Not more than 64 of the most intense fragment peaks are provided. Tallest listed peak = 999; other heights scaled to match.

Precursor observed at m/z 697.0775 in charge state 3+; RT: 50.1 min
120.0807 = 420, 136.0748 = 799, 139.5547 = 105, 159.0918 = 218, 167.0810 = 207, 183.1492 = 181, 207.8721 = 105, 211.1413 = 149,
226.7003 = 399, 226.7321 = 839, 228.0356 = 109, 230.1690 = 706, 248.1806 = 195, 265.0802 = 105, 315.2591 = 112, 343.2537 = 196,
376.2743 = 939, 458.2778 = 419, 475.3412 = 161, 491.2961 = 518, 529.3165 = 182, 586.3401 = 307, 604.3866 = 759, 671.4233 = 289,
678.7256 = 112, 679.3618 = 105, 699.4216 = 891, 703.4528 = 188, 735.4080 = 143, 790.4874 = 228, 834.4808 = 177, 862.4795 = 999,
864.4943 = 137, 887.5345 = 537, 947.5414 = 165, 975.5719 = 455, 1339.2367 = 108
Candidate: (+229.16)-IN(+0.98)AGIYLLNPSVLDK(+229.16)
Confidence in the match: 99%
Not ruled out: n/a
Modifications: a TMT 6/10/11-plex tag on the N-terminus, deamidation on N2 and a TMT 6/10/11-plex tag on K15; Elemental formula: C91[13C]8H163N19[15N]2O27; Monoisotopic mass: 2088.2236 Da; Precursor error: -6.2 ppm; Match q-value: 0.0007; Source protein: Mannose-1-phosphate guanylyltransferase 1 (CYT1, O22287); Position in protein: 172-186
Peaks accounted for:
ion	m/z
y1	376.2743
y2	491.2961
y3	604.3866
y4	703.4528
y5	790.4874
y6	887.5345
b1	343.2537
b2	458.2778
b3	529.3165
b4	586.3401
b5	699.4216
b6	862.4795
b7	975.5719
a1	315.2591
a5	671.4233
a6	834.4808
Imm-Y	136.0748
cleaved tag	230.1690

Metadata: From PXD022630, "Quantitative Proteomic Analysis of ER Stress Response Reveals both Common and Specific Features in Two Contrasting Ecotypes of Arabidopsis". The sample was taken from Arabidopsis thaliana. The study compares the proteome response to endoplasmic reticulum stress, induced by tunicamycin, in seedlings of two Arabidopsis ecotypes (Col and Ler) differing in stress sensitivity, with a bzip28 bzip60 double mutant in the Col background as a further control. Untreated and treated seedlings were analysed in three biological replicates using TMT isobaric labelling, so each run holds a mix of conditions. Experimental condition: material: whole seedlings. Cleaved with trypsin. The peptide ions were fragmented by HCD; the mass spectrometer was Q Exactive.